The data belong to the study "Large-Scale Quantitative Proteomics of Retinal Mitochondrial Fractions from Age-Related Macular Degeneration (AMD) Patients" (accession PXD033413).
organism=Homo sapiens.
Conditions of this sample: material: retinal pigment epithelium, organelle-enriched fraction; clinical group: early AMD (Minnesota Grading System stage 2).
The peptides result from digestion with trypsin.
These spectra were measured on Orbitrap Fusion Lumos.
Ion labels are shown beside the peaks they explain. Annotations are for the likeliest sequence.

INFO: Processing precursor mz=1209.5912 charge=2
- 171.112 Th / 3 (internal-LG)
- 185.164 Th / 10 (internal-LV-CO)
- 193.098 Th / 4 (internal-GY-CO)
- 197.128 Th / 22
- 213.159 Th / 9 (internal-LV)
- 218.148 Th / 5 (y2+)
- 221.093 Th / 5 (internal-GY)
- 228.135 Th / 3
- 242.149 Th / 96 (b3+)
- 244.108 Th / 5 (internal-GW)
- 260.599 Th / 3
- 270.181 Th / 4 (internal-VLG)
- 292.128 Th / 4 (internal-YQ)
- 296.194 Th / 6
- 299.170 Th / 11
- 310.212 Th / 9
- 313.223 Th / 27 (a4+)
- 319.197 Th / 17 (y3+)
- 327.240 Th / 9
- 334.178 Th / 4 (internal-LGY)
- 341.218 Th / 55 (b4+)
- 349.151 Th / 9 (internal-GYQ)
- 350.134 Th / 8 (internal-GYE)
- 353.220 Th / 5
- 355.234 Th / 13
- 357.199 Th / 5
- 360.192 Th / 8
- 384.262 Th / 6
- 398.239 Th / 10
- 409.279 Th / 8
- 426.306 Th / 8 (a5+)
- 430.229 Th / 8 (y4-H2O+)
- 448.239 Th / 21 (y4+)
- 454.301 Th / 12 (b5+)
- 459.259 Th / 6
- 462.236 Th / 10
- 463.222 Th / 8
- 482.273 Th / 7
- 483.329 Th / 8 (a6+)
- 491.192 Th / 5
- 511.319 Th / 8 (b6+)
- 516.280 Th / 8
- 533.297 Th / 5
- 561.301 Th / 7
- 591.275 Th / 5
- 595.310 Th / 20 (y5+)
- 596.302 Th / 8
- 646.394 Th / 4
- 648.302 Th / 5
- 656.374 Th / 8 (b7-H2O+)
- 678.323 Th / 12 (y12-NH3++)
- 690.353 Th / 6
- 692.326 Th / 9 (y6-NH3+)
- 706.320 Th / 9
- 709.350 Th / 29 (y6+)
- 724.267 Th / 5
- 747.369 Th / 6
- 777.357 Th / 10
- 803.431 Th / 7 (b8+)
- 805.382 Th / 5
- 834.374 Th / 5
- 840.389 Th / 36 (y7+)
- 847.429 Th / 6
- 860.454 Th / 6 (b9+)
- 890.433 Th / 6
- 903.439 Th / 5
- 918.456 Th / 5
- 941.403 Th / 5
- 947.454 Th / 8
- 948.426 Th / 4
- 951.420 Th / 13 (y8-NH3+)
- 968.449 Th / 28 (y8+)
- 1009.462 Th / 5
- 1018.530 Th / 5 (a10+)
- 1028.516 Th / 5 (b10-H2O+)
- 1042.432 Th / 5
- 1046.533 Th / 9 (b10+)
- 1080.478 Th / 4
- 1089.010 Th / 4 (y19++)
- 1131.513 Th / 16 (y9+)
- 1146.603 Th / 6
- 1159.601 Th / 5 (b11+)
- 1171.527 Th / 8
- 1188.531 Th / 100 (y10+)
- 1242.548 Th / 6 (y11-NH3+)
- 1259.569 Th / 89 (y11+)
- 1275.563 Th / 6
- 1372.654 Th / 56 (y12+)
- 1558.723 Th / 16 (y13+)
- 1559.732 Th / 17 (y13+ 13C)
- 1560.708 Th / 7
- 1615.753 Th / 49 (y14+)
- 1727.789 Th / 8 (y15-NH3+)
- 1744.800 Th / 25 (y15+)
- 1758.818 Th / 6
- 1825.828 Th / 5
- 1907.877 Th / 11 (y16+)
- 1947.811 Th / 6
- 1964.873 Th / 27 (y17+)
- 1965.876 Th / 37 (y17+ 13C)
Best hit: GALVLGYEGWLAGYQMNFETAK, almost certain, 99%
Molecular formula: C112H164N26O32S
Cleavages seen: 18 of 21
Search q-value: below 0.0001
From protein: Non-selective voltage-gated ion channel VDAC1 (VDAC1, P21796)